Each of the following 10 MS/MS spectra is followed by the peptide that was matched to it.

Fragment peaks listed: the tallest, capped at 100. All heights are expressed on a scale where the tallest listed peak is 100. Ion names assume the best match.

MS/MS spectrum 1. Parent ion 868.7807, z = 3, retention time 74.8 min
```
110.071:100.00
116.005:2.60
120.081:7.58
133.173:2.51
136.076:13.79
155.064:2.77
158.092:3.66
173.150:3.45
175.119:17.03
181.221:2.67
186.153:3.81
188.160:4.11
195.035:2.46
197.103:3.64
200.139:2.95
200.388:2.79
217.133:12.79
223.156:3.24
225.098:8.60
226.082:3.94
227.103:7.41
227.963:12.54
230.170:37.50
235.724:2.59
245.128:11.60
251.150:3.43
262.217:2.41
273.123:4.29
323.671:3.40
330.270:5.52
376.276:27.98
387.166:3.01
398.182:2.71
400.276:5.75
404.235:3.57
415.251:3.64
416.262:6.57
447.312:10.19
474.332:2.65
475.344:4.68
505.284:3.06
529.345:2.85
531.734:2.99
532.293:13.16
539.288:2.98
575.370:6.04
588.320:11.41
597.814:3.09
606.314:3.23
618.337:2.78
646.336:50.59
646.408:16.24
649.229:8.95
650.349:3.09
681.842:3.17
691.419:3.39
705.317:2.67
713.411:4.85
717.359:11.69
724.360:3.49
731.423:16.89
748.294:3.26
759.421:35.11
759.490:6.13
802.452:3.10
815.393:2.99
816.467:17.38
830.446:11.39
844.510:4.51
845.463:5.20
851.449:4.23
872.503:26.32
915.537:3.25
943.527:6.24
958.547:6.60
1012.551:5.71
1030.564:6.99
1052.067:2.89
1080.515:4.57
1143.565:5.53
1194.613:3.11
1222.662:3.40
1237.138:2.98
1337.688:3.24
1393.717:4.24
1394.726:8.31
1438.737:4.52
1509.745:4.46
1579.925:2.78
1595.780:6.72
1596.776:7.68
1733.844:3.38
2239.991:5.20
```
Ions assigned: [(376.276, "y1+ +K[TMT6plex]"), (475.344, "y2+ +V"), (691.419, "y4+ +SE"), (851.449, "y5+ +C[Carbamidomethyl]"), (1080.515, "y7+ +ND"), (588.320, "b4+"), (717.359, "b5+ +E"), (830.446, "b6+ +L"), (943.527, "b7+ +L"), (1030.564, "b8+ +S"), (1143.565, "y18-H2O++"), (1012.551, "b8-H2O+"), (802.452, "a6+"), (915.537, "a7+"), (110.071, "imm. H"), (120.081, "imm. F"), (230.170, "tag ion")]
Sequence: [TMT6plex]-ATADELLSHPFLNDC[Carbamidomethyl]SEVK[TMT6plex]
Estimated probability: 99%
Alternative assignments: nothing close
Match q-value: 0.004; From protein: non-specific serine/threonine protein kinase (Pak3, A0A0B4KGS4); Position in protein: 534-552; Species: Drosophila melanogaster; Observed mass: 2603.320 Da

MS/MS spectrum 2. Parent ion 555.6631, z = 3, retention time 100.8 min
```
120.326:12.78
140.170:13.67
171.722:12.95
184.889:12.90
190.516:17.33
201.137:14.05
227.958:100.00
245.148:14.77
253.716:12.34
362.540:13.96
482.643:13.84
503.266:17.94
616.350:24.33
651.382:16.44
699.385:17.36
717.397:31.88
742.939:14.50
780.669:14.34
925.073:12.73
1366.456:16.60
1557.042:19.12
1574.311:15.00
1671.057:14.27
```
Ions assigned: [(651.382, "y5+"), (503.266, "b3+ +[TMT6plex]-ASD"), (616.350, "b4+ +L"), (717.397, "b5+ +T"), (699.385, "b5-H2O+")]
Sequence: [TMT6plex]-ASDLTLALSIYLR
Estimated probability: 90%
Alternative assignments: nothing close
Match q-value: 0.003; From protein: Clathrin heavy chain (Chc, P29742); Position in protein: 470-482; Species: Drosophila melanogaster; Observed mass: 1663.967 Da

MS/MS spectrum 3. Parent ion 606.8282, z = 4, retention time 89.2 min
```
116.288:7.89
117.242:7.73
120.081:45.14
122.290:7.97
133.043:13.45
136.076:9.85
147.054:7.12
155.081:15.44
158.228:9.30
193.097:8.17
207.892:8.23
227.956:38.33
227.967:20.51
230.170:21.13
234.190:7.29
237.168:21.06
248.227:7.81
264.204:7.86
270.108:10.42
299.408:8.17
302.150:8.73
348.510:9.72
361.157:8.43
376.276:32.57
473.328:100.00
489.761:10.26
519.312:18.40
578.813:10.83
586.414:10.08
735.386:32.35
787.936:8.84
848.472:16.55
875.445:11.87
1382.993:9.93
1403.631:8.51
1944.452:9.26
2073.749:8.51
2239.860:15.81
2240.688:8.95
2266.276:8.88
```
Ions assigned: [(376.276, "y1+ +K[TMT6plex]"), (473.328, "y2+ +P"), (237.168, "y2++"), (586.414, "y3+ +L"), (519.312, "b3+ +[TMT6plex]-FAA"), (735.386, "b5+ +SE"), (848.472, "b6+ +L"), (155.081, "internal PG"), (302.150, "internal PGF"), (120.081, "imm. F"), (133.043, "imm. C(cam)"), (230.170, "tag ion")]
Sequence: [TMT6plex]-FAASELEGTELPGFC[Carbamidomethyl]LPK[TMT6plex]
Estimated probability: 90%
Alternative assignments: nothing close
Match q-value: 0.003; From protein: Lethal (3) 80Fj, isoform A (l(3)80Fj, Q7PLL6); Position in protein: 2201-2218; Species: Drosophila melanogaster; Observed mass: 2423.284 Da

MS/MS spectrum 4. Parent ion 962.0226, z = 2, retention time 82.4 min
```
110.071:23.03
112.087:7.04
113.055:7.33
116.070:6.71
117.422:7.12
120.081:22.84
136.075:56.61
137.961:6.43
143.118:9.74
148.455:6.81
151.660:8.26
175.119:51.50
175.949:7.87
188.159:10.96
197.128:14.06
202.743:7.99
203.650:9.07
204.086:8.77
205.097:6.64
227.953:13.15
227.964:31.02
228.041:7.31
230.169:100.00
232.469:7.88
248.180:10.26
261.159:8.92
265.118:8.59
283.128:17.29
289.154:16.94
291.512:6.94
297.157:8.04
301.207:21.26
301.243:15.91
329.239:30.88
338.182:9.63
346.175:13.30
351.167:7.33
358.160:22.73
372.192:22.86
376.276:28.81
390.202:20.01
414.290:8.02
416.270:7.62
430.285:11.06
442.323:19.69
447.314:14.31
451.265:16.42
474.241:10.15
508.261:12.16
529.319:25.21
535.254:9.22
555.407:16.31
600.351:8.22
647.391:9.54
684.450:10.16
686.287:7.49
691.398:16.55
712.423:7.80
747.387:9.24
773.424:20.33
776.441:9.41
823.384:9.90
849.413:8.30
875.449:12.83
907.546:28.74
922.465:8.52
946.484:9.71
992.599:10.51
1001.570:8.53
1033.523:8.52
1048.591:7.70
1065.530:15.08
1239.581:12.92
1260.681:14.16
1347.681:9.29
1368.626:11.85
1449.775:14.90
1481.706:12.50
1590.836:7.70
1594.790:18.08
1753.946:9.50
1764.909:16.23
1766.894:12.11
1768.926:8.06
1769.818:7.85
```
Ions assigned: [(175.119, "y1+ +R"), (338.182, "y2+ +Y"), (451.265, "y3+ +L"), (922.465, "y7+"), (1239.581, "y10+ +STE"), (1368.626, "y11+ +E"), (1481.706, "y12+ +I"), (1594.790, "y13+ +L"), (329.239, "b1+ +[TMT6plex]-V"), (442.323, "b2+ +L"), (555.407, "b3+ +I"), (684.450, "b4+ +E"), (1001.570, "b7+ +STE"), (301.243, "a1+"), (358.160, "internal EDL"), (112.087, "imm. R-NH3"), (136.075, "imm. Y"), (230.169, "tag ion")]
Sequence: [TMT6plex]-VLIESTELNEDLYR
Estimated probability: 90%
Alternative assignments: nothing close
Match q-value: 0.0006; From protein: Myosin heavy chain, muscle (Mhc, P05661); Position in protein: 743-756; Species: Drosophila melanogaster; Observed mass: 1922.031 Da

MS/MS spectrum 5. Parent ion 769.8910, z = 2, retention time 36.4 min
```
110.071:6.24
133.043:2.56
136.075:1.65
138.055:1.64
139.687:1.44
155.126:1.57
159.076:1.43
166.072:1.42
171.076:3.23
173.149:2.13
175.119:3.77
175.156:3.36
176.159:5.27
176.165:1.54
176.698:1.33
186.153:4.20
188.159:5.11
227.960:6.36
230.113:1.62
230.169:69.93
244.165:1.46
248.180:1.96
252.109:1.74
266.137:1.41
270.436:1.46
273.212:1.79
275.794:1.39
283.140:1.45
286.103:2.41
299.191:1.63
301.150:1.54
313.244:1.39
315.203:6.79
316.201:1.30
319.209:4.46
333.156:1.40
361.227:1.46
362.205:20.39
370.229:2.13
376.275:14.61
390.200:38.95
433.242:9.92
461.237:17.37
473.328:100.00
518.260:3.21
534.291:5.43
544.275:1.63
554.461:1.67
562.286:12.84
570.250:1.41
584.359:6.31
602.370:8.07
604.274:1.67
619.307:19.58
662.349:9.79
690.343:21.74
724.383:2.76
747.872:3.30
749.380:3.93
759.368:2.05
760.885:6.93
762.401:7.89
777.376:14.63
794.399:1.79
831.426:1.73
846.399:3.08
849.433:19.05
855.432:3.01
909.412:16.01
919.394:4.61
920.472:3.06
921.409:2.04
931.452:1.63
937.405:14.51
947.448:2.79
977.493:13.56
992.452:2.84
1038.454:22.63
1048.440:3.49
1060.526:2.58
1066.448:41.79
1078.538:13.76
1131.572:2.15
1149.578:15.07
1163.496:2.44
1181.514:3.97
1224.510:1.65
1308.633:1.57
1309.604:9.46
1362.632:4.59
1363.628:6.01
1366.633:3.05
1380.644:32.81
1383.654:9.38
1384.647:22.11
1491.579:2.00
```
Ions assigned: [(376.275, "y1+ +K[TMT6plex]"), (473.328, "y2+ +P"), (602.370, "y3+ +E"), (762.401, "y4+ +C[Carbamidomethyl]"), (849.433, "y5+ +S"), (920.472, "y6+ +A"), (977.493, "y7+ +G"), (1078.538, "y8+ +T"), (1149.578, "y9+ +A"), (390.200, "b1+ +[TMT6plex]-C[Carbamidomethyl]"), (461.237, "b2+ +A"), (562.286, "b3+ +T"), (619.307, "b4+ +G"), (690.343, "b5+ +A"), (777.376, "b6+ +S"), (937.405, "b7+ +C[Carbamidomethyl]"), (1066.448, "b8+ +E"), (1163.496, "b9+ +P"), (584.359, "y3-H2O+"), (831.426, "y5-H2O+"), (1060.526, "y8-H2O+"), (1131.572, "y9-H2O+"), (544.275, "b3-H2O+"), (759.368, "b6-H2O+"), (919.394, "b7-H2O+"), (1048.440, "b8-H2O+"), (362.205, "a1+"), (433.242, "a2+"), (534.291, "a3+"), (662.349, "a5+"), (749.380, "a6+"), (909.412, "a7+"), (1038.454, "a8+"), (760.885, "parent-H2O++"), (159.076, "internal TG"), (230.113, "internal ATG"), (301.150, "internal ATGA"), (133.043, "imm. C(cam)"), (230.169, "tag ion")]
Sequence: [TMT6plex]-C[Carbamidomethyl]ATGASC[Carbamidomethyl]EPK[TMT6plex]
Estimated probability: 99%
Alternative assignments: nothing close
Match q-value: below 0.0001; From protein: Asperous, isoform A (aspr, Q9W5X1); Position in protein: 400-409; Species: Drosophila melanogaster; Observed mass: 1537.767 Da

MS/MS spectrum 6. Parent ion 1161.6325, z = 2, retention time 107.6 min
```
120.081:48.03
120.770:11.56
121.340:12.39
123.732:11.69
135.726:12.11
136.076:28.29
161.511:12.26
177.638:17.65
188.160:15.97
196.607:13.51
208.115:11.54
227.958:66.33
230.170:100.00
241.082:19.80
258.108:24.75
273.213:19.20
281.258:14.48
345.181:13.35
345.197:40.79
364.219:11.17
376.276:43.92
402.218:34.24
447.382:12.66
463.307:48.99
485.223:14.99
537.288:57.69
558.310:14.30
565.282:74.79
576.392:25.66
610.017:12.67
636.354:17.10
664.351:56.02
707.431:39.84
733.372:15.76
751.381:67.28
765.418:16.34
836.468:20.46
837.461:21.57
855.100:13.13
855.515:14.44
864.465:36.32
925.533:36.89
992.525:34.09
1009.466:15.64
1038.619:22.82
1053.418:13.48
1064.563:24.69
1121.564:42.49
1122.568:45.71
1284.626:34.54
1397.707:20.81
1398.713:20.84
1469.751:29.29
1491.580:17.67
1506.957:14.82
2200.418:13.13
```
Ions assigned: [(376.276, "y1+ +K[TMT6plex]"), (463.307, "y2+ +S"), (576.392, "y3+ +I"), (707.431, "y4+ +M"), (925.533, "y6+ +AF"), (1038.619, "y7+ +I"), (345.197, "b1+ +[TMT6plex]-D"), (402.218, "b2+ +G"), (565.282, "b3+ +Y"), (664.351, "b4+ +V"), (751.381, "b5+ +S"), (864.465, "b6+ +L"), (992.525, "b7+ +Q"), (1121.564, "b8+ +E"), (1284.626, "b9+ +Y"), (1397.707, "b10+ +I"), (733.372, "b5-H2O+"), (537.288, "a3+"), (636.354, "a4+"), (836.468, "a6+"), (258.108, "internal QE"), (120.081, "imm. F"), (136.076, "imm. Y"), (230.170, "tag ion"), (1122.568, "b8+ iso1"), (1398.713, "b10+ iso1")]
Sequence: [TMT6plex]-DGYVSLQEYIAFMISK[TMT6plex]
Estimated probability: 90%
Alternative assignments: nothing close
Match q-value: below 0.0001; From protein: Spectrin alpha chain (alpha-Spec, P13395); Position in protein: 2325-2340; Species: Drosophila melanogaster; Observed mass: 2321.250 Da

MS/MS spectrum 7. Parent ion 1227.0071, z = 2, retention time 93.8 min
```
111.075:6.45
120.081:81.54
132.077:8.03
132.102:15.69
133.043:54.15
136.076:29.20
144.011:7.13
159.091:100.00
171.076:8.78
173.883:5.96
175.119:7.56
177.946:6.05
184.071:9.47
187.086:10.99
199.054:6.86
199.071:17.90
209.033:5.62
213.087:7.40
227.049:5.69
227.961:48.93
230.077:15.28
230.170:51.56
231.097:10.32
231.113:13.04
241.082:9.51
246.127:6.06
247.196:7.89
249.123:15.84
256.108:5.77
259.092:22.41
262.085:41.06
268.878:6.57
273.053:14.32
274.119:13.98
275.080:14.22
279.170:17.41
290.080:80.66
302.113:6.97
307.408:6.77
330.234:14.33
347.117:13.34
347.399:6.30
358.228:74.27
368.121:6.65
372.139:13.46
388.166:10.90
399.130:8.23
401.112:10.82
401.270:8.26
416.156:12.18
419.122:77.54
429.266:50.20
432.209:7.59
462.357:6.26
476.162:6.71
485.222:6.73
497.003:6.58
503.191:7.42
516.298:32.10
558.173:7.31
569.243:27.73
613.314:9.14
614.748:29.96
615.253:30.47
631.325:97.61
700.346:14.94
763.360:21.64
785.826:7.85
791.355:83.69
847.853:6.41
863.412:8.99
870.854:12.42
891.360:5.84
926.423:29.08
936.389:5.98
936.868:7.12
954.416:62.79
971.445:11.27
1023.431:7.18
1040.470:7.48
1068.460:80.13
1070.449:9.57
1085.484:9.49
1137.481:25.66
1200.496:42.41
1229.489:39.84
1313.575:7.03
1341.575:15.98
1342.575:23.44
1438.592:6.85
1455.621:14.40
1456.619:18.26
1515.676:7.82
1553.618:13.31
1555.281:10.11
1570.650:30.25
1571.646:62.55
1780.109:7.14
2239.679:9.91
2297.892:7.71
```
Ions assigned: [(132.102, "y1+ +L"), (279.170, "y2+ +F"), (358.228, "b1+ +[TMT6plex]-Q"), (429.266, "b2+ +A"), (516.298, "b3+ +S"), (631.325, "b4+ +D"), (791.355, "b5+ +C[Carbamidomethyl]"), (954.416, "b6+ +Y"), (1068.460, "b7+ +N"), (1341.575, "b9+ +C[Carbamidomethyl]L"), (1455.621, "b10+ +N"), (1570.650, "b11+ +D"), (613.314, "b4-H2O+"), (1438.592, "b10-NH3+"), (1553.618, "b11-NH3+"), (330.234, "a1+"), (401.270, "a2+"), (763.360, "a5+"), (926.423, "a6+"), (1040.470, "a7+"), (1313.575, "a9+"), (388.166, "internal NC[Carbamidomethyl]L"), (401.112, "internal C[Carbamidomethyl]EE-H2O"), (416.156, "internal NDW"), (419.122, "internal C[Carbamidomethyl]EE"), (476.162, "internal WC[Carbamidomethyl]E"), (503.191, "internal C[Carbamidomethyl]LND"), (120.081, "imm. F"), (133.043, "imm. C(cam)"), (136.076, "imm. Y"), (159.091, "imm. W"), (230.170, "tag ion"), (1342.575, "b9+ iso1"), (1456.619, "b10+ iso1")]
Sequence: [TMT6plex]-QASDC[Carbamidomethyl]YNC[Carbamidomethyl]LNDWC[Carbamidomethyl]EEFL
Estimated probability: 99%
Alternative assignments: nothing close
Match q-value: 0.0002; From protein: Barrier-to-autointegration factor (baf, Q9VLU0); Position in protein: 74-90; Species: Drosophila melanogaster; Observed mass: 2452.000 Da

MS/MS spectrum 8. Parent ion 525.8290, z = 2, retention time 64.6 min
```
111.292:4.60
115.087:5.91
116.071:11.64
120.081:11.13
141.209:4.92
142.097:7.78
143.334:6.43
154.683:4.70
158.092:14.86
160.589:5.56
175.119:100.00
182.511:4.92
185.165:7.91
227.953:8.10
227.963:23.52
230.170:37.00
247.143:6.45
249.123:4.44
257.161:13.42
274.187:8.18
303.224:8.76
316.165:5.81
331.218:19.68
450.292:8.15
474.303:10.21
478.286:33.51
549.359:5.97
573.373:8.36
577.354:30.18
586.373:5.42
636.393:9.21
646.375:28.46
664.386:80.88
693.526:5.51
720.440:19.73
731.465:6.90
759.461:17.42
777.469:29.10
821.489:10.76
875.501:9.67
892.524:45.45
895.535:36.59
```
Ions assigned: [(175.119, "y1+ +R"), (274.187, "y2+ +V"), (474.303, "y4+ +SL"), (573.373, "y5+ +V"), (720.440, "y6+ +F"), (331.218, "b1+ +[TMT6plex]-T"), (478.286, "b2+ +F"), (577.354, "b3+ +V"), (664.386, "b4+ +S"), (777.469, "b5+ +L"), (158.092, "y1-NH3+"), (257.161, "y2-NH3+"), (646.375, "b4-H2O+"), (759.461, "b5-H2O+"), (303.224, "a1+"), (450.292, "a2+"), (549.359, "a3+"), (636.393, "a4+"), (247.143, "internal FV"), (120.081, "imm. F"), (230.170, "tag ion")]
Sequence: [TMT6plex]-TFVSLVR
Estimated probability: 99%
Alternative assignments: nothing close
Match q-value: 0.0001; From protein: U5 small nuclear ribonucleoprotein 200 kDa helicase (Brr2, Q9VUV9); Position in protein: 604-610; Species: Drosophila melanogaster; Observed mass: 1049.643 Da

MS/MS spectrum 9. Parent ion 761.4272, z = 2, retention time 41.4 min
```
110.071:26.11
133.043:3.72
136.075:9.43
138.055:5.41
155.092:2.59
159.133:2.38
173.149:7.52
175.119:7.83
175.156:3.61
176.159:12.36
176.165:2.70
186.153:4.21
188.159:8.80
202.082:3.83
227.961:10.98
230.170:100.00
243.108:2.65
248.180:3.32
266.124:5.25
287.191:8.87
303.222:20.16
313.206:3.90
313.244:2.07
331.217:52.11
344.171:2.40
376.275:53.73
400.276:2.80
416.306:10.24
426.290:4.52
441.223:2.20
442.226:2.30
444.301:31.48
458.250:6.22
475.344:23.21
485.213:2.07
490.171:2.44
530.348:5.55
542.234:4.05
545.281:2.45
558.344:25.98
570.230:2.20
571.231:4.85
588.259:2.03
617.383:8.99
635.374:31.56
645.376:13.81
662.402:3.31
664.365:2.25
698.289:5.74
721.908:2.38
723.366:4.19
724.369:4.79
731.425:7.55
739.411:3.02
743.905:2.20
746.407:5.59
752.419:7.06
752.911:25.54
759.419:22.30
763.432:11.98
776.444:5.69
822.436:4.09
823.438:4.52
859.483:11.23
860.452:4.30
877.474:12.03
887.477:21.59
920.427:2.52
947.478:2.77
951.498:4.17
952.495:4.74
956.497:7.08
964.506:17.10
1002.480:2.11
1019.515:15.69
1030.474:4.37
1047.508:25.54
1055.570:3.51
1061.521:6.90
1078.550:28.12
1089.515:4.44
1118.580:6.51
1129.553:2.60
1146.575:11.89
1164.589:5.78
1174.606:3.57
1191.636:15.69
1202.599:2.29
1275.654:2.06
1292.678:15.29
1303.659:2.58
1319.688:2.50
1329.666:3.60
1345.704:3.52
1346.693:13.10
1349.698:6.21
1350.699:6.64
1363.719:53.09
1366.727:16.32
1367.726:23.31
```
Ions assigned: [(376.275, "y1+ +K[TMT6plex]"), (475.344, "y2+ +V"), (635.374, "y3+ +C[Carbamidomethyl]"), (763.432, "y4+ +Q"), (877.474, "y5+ +N"), (964.506, "y6+ +S"), (1078.550, "y7+ +N"), (1191.636, "y8+ +I"), (331.217, "b1+ +[TMT6plex]-T"), (444.301, "b2+ +I"), (558.344, "b3+ +N"), (645.376, "b4+ +S"), (759.419, "b5+ +N"), (887.477, "b6+ +Q"), (1047.508, "b7+ +C[Carbamidomethyl]"), (1146.575, "b8+ +V"), (746.407, "y4-NH3+"), (860.452, "y5-NH3+"), (947.478, "y6-NH3+"), (1061.521, "y7-NH3+"), (1174.606, "y8-NH3+"), (426.290, "b2-H2O+"), (1030.474, "b7-NH3+"), (1129.553, "b8-NH3+"), (303.222, "a1+"), (416.306, "a2+"), (530.348, "a3+"), (617.383, "a4+"), (731.425, "a5+"), (859.483, "a6+"), (1019.515, "a7+"), (1118.580, "a8+"), (752.419, "parent-H2O++"), (752.911, "parent-NH3++"), (202.082, "internal NS"), (243.108, "internal NQ"), (490.171, "internal SNQC[Carbamidomethyl]"), (133.043, "imm. C(cam)"), (230.170, "tag ion")]
Sequence: [TMT6plex]-TINSNQC[Carbamidomethyl]VK[TMT6plex]
Estimated probability: 99%
Alternative assignments: nothing close
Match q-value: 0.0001; From protein: Large ribosomal subunit protein uL6 (RpL9, P50882); Position in protein: 3-11; Species: Drosophila melanogaster; Observed mass: 1520.840 Da

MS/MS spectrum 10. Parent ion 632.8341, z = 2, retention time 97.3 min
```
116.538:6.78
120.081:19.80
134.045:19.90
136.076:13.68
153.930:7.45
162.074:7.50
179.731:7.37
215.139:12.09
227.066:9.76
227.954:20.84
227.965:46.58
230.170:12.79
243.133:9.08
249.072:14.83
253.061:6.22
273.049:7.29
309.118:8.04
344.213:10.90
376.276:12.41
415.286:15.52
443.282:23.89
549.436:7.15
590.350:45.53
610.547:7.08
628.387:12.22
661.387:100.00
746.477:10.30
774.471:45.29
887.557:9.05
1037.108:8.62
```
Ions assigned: [(134.045, "y1+ +D"), (249.072, "y2+ +D"), (344.213, "b1+ +[TMT6plex]-N"), (443.282, "b2+ +V"), (590.350, "b3+ +F"), (661.387, "b4+ +A"), (774.471, "b5+ +L"), (887.557, "b6+ +L"), (415.286, "a2+"), (746.477, "a5+"), (215.139, "internal LE-CO"), (243.133, "internal LE"), (120.081, "imm. F"), (230.170, "tag ion")]
Sequence: [TMT6plex]-NVFALLEDD
Estimated probability: 99%
Alternative assignments: nothing close
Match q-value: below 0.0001; From protein: Guanine nucleotide-binding protein-like 1 (Ns4, Q9VIJ9); Position in protein: 567-575; Species: Drosophila melanogaster; Observed mass: 1263.654 Da

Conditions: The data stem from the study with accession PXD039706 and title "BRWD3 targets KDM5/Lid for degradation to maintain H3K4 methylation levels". The sample under study is from Drosophila melanogaster. Recorded for this sample: material: embryos; time: 18-24 h after egg laying; extract: anti-HA immunoprecipitation; mixed conditions: BRWD3-HA IP and Oregon-R control IP, 3 replicates each. Protease used: trypsin. Instrument: Orbitrap Fusion, HCD.